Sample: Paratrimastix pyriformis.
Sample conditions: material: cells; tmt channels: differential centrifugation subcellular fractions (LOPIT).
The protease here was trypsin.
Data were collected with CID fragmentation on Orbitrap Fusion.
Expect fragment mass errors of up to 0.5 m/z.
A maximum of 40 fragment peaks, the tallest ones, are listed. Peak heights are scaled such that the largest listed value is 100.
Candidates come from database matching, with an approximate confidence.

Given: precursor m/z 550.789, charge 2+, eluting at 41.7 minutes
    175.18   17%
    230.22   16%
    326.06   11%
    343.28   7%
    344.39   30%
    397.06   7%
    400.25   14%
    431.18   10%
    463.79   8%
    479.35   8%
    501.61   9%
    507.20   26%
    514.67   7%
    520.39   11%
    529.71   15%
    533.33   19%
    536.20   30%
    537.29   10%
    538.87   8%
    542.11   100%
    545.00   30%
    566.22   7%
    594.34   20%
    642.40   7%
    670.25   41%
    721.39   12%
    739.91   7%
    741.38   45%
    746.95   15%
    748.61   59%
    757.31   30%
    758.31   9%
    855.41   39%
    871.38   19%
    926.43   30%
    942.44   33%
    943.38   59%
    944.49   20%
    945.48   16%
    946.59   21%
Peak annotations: y1 +R = 175.18, y4 +ANA = 431.18, y5 +Y = 594.34, y6 +Y = 757.31, b1 +(+229.16)-N = 344.39, b2 +Y = 507.20, b3 +Y = 670.25, b4 +A = 741.38, b5 +N = 855.41, b6 +A = 926.43, y3-NH3 = 343.28, a2 = 479.35, a3 = 642.40, prec-H2O++ = 542.11, y6 M+1 = 758.31
Plausible peptides:
1) (+229.16)-NYYANAR: almost certain
Calculated monoisotopic mass: 1099.5613 Da; Share of listed intensity explained: 47%; Bonds covered: 6 of 6; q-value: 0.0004; Protein: Adenylate kinase 2 (PAPYR_5183, A0ABQ8UI60); Location: 361-367; Order not shown by the fragments: none